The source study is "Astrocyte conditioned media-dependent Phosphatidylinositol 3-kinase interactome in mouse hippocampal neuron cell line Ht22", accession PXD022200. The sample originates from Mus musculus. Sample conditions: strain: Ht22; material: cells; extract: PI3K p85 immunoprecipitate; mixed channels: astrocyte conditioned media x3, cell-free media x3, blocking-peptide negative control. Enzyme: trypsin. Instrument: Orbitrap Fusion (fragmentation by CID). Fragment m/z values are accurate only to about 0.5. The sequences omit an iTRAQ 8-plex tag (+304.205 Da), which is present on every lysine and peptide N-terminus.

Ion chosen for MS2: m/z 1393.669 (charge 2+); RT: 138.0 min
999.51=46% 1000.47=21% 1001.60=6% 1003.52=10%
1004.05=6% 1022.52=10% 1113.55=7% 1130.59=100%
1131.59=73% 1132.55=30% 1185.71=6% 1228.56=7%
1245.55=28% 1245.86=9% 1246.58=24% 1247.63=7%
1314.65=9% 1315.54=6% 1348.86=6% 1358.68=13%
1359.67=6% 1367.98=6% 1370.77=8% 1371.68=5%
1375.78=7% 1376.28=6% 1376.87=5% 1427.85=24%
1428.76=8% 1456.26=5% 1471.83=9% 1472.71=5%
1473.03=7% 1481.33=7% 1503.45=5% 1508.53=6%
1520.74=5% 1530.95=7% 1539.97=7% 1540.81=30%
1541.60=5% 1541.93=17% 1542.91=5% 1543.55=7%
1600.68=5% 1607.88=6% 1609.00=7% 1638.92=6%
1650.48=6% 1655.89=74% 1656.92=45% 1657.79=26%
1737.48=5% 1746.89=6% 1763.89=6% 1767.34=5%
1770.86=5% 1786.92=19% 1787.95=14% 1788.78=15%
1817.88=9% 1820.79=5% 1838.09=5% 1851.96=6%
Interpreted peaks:
| m/z | ion |
|---|---|
| 1000.47 | y8 |
| 1131.59 | y9 |
| 1246.58 | y10 |
| 1022.52 | b6 |
| 1185.71 | b7 |
| 1314.65 | b8 |
| 1427.85 | b9 |
| 1540.81 | b10 |
| 1655.89 | b11 |
| 1786.92 | b12 |
| 1228.56 | y10-18 |
| 1746.89 | y14-18 |
| 1638.92 | b11-17 |
| 1001.60 | y8 M+1 |
| 1132.55 | y9 M+1 |
| 1247.63 | y10 M+1 |
| 1315.54 | b8 M+1 |
| 1428.76 | b9 M+1 |
| 1656.92 | b11 M+1 |
| 1787.95 | b12 M+1 |
Likeliest peptide: EQQNAFYEILN(deam)MPNLN(deam)EEQR
Reliability: less likely
Not ruled out: EQ(deam)QNAFYEILN(deam)MPNLNEEQR - less likely; EQQN(deam)AFYEILN(deam)MPNLNEEQR - less likely; EQQ(deam)NAFYEILN(deam)MPNLNEEQR - less likely
Measured neutral mass: 2785.323 Da